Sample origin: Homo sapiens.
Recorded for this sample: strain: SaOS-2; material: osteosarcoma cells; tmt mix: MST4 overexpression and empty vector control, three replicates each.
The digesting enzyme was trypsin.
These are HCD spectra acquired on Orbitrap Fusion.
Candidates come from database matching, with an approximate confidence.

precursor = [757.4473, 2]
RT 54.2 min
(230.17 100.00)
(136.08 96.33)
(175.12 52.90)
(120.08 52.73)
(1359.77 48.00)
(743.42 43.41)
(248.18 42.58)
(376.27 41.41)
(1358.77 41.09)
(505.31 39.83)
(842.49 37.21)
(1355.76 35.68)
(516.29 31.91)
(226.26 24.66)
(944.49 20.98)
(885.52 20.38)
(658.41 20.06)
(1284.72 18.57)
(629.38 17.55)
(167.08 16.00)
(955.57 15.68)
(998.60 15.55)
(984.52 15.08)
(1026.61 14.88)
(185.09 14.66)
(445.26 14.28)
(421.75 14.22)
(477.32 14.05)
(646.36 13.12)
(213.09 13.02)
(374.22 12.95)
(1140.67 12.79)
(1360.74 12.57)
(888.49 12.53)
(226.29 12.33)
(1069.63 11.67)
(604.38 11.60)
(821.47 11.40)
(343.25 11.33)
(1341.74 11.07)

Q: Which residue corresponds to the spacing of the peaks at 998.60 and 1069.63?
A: The separation is 71.03, consistent with alanine (A) at residue mass 71.04.

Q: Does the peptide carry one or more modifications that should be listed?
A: Yes. Mods: a TMT 6/10/11-plex tag on the N-terminus.

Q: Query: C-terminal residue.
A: R = arginine.

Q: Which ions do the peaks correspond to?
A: 175.12 [y1], 885.52 [y9], 998.60 [y10], 1069.63 [y11], 1140.67 [y12], 374.22 [b2], 445.26 [b3], 516.29 [b4], 629.38 [b5], 743.42 [b7], 842.49 [b8], 955.57 [b9], 1026.61 [b10], 230.17 [tag ion]

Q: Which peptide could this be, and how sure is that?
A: [TMT6plex]-GSAALGGVLALAER
Reliability: 0.99

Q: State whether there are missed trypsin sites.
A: No, none.

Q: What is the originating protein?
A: Mitotic-spindle organizing protein 2A (MZT2A, Q6P582), residues 111 to 124.

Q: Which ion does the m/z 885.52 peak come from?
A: You are looking at y9 at m/z 885.52, which corresponds to the last 9 residues (GGVLALAER), charge 1+.

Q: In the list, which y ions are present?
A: y1, y9, y10, y11 and y12.